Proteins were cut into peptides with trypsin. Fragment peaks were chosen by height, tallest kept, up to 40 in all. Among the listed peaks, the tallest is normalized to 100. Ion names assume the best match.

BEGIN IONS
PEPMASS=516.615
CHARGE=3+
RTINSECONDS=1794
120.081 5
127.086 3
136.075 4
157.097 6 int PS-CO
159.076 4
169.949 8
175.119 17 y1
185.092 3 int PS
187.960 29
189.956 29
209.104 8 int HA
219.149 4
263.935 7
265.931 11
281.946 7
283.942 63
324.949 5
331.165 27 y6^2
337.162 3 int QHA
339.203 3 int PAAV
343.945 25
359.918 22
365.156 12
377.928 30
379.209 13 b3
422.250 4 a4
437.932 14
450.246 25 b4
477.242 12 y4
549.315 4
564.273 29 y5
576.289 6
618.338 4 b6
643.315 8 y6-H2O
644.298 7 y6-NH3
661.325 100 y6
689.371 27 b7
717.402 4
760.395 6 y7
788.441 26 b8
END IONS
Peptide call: LQHAPAAVVPSSSQR
Match confidence: very strong, 99%
Mods: none
Molecular formula: C66H110N22O21
Observed mass: 1546.823 Da
Order not fixed by the main ion series: L1-H3, P5-A6, S12-Q14